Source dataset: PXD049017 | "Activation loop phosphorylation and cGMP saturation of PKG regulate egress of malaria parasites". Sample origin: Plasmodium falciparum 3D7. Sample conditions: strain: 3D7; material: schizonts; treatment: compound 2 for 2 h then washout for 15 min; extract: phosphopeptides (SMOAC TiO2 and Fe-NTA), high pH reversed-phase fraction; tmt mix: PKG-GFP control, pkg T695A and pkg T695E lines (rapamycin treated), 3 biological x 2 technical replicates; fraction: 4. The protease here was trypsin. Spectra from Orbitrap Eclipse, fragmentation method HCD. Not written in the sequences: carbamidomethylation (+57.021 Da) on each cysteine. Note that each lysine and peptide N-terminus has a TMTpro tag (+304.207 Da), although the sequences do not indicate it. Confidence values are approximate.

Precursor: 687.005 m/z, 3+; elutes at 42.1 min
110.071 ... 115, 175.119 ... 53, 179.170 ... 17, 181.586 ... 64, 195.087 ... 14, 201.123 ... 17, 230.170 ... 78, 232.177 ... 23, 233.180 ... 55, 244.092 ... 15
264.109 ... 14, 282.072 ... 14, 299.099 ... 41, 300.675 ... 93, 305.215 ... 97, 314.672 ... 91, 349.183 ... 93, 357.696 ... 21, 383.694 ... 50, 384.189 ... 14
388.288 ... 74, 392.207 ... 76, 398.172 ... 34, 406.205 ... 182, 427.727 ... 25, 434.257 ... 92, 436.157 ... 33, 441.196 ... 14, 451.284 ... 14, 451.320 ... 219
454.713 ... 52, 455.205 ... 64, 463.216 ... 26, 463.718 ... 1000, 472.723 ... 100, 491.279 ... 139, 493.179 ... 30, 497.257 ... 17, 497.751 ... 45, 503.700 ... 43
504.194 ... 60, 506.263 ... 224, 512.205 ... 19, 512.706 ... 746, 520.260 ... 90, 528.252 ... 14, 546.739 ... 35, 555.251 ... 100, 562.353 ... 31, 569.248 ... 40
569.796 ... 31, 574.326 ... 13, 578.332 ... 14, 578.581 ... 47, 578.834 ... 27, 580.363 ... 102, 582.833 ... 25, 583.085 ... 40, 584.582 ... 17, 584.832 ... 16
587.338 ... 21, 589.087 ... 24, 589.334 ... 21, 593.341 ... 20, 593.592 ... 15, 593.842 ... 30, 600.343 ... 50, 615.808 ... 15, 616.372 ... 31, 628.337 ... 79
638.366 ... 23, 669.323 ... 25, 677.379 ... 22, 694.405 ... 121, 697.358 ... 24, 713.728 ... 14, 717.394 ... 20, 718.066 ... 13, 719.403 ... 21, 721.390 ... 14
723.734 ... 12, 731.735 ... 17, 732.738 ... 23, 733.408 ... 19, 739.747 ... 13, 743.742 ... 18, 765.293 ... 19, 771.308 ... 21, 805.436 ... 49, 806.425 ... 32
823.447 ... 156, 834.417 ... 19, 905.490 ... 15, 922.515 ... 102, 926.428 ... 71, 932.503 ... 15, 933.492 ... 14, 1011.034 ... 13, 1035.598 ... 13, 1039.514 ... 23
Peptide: EGHS(ph)NDIVENEK
Posterior probability: 99%
Next best: n/a
Modifications: phosphorylation on S4
Chemical formula: C71[13C]14H138N19[15N]4O33P
Theoretical neutral mass: 2057.9916 Da
Share of listed intensity explained: 64%
Cleavages seen: 10 of 11
Protein: Uncharacterized protein (PF3D7_1435600, Q8ILA8)
Position in protein: 19-30
Ion assignments: 463.718 (b6-H3PO4^2), 512.706 (b6^2), 451.320 (y1), 406.205 (b5-H3PO4^2), 823.447 (y4), 491.279 (b2), 694.405 (y3), 110.071 (imm H), 580.363 (y2), 922.515 (y5), 305.215 (whole tag), 349.183 (b4-H3PO4^2), 434.257 (b1), 314.672 (b3^2), 520.260 (b7-H3PO4^2), 628.337 (b3), 926.428 (b6-H3PO4), 504.194 (b6-NH3^2), 600.343 (a3), 805.436 (y4-H2O), 503.700 (b6-H2O^2), 569.248 (b7^2), 398.172 (b4^2), 806.425 (y4-NH3), 562.353 (y2-H2O), 569.796 (b8-H3PO4^2), 697.358 (b4-H3PO4), 1039.514 (b7-H3PO4), 677.379 (y3-NH3), 905.490 (y5-NH3), 244.092 (int(EN)), 195.087 (int(GH)), 1035.598 (y6)